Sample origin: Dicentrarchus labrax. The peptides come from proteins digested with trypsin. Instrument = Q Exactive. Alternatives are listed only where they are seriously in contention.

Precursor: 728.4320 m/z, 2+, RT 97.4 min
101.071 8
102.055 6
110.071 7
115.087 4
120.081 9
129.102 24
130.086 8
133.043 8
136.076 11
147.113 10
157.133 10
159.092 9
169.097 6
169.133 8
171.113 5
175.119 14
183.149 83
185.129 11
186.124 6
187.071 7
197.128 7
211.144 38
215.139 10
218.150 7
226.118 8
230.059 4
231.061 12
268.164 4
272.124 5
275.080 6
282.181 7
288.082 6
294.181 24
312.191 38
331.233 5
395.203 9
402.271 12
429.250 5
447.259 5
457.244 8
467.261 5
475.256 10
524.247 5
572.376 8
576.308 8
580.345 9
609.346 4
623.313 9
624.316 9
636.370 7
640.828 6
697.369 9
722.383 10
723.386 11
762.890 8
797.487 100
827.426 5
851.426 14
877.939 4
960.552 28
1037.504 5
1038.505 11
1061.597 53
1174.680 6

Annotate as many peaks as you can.
147.113 -> y1 +K, 218.150 -> y2 +A, 331.233 -> y3 +L, 402.271 -> y4 +A, 572.376 -> y6 +GL, 797.487 -> y8 +PQ, 960.552 -> y9 +Y, 1061.597 -> y10 +T, 1174.680 -> y11 +I, 636.370 -> y12^2 +P, 185.129 -> b2 +LA, 282.181 -> b3 +P, 129.102 -> y1-H2O, 130.086 -> y1-NH3, 157.133 -> a2, 294.181 -> internal PIT-H2O, 312.191 -> internal PIT, 467.261 -> internal PQGLA, 475.256 -> internal PITY, 580.345 -> internal PQGLAL, 101.071 -> Imm-Q, 136.076 -> Imm-Y

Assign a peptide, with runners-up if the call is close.
* LAPITYPQGLALAK [confident]

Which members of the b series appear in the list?
b2 and b3.

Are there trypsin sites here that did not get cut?
No, none.

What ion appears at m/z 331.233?
What appears at m/z 331.233 is y3, namely the last 3 residues (LAK), charge 1+.

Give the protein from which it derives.
small monomeric GTPase (rac2, A0A8C4DQZ5), residues 136 to 149.